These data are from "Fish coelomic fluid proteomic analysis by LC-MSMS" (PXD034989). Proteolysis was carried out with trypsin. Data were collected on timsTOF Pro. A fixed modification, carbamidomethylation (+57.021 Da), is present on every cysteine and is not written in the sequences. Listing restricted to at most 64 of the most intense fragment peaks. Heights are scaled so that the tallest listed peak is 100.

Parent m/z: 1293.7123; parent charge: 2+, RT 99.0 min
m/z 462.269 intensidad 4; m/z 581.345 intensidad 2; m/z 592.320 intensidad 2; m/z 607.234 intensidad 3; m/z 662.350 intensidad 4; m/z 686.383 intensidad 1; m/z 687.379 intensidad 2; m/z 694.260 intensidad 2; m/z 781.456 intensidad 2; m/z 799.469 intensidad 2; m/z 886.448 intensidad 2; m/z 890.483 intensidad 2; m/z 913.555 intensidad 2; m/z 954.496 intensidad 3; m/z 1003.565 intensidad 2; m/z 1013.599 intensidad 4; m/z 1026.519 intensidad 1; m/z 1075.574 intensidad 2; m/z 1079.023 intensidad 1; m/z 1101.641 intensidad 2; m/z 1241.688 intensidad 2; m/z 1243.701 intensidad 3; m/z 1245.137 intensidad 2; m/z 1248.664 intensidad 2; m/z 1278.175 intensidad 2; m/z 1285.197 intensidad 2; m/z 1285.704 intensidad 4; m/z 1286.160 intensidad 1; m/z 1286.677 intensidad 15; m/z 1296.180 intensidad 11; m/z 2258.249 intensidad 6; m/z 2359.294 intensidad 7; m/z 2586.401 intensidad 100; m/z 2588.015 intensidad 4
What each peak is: 462.269 -> y4, 662.350 -> y6, 686.383 -> b6, 781.456 -> b7-H2O, 799.469 -> b7, 1013.599 -> b9, 1243.701 -> y11, 1285.197 -> p-NH3++, 1285.704 -> p-NH3++ iso1, 2258.249 -> y20, 2359.294 -> y21, 2586.401 -> p
Putative peptide: NITPLFLLTSDQQLLQVAEFPAK (90%)
Elemental formula: C120H192N28O35
Monoisotopic mass: 2585.4105 Da
Precursor error: -0.2 ppm
Intensity explained: 67%
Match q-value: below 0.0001